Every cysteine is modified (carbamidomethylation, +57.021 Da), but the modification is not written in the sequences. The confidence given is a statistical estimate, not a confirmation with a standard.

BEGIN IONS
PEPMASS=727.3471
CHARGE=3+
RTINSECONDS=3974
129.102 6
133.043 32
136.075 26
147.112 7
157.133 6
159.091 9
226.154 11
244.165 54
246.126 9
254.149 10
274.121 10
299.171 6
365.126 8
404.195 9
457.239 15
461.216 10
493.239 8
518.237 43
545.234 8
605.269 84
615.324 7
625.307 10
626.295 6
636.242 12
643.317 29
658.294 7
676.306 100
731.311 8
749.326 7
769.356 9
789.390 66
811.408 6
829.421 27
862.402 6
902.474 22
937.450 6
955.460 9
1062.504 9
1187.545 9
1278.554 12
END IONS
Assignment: ASLGQWPAGSYCILASGGCPK
Confidence: confident, 99%
Modified residues: only the fixed ones
Precursor mass error: +0.2 ppm
Cleavages seen: 14 of 20
Neutral mass: 2179.019 Da
Order not shown by the fragments: A1-Q5, P7-A8, G9-S10
Annotation: y1 +K at 147.112; y2 +P at 244.165; y3 +C at 404.195; y4 +G at 461.216; y5 +G at 518.237; y6 +S at 605.269; y7 +A at 676.306; y8 +L at 789.390; y9 +I at 902.474; y10 +C at 1062.504; y15²⁺ at 769.356; y16²⁺ +W at 862.402; b5 at 457.239; b6 +W at 643.317; b8 +PA at 811.408; b10 +GS at 955.460; b12 +YC at 1278.554; y1-H2O at 129.102; y2-H2O at 226.154; y7-H2O at 658.294; b3-H2O at 254.149; b6-H2O at 625.307; b6-NH3 at 626.295; b10-H2O at 937.450; a6 at 615.324; int CI-CO at 246.126; int CI at 274.121; int LGQ at 299.171; int PAGSYC at 636.242; C(cam) immonium at 133.043; Y immonium at 136.075; W immonium at 159.091

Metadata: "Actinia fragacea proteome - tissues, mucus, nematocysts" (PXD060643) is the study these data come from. Organism: Actinia fragacea. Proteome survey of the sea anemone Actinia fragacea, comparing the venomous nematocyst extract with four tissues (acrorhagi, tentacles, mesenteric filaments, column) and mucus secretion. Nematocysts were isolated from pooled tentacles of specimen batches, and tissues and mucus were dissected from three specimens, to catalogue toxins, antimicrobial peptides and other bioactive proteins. Sample details: material: nematocysts; extract: SDT buffer protein extract, trypsin digest. Proteolysis: trypsin. The data come from Q Exactive HF.